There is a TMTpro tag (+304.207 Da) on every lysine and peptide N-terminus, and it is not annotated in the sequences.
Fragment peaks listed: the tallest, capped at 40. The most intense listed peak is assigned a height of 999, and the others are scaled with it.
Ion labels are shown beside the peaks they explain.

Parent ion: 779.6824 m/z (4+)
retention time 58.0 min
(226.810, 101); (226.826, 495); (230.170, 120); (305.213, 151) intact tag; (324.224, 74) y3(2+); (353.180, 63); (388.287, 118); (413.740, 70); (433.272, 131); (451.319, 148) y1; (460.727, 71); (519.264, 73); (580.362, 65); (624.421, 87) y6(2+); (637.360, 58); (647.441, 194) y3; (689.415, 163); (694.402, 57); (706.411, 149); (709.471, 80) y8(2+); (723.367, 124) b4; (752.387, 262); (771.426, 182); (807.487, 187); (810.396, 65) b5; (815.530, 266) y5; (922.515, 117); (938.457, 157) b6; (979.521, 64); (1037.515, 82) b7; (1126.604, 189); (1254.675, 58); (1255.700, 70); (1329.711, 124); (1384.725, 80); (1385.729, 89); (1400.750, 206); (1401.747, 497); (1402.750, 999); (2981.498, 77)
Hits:
1. MESASQVESSEGTAVAKPAPVK, probable, 90%
Theoretical neutral mass: 3114.7053 Da
Error: -1.5 ppm
Matched intensity: 22%
From protein: Uncharacterized protein (Bd0740, Q6MPV0)
Residues: 1-22
Observed mass: 3114.700 Da
Order not fixed by the main ion series: M1-A4, E8-A14, V15-A16, P18-A19, P20-V21

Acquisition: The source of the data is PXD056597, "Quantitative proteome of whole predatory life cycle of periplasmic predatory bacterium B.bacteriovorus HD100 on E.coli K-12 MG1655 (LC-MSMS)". Taxonomy: Bdellovibrio bacteriovorus HD100. Sample conditions: strain: HD100 and K-12 MG1655; material: cell pellet; genotype: wild type; medium: Ca/HEPES buffer. The digesting enzyme was trypsin. The peptides were measured on Orbitrap Fusion Lumos.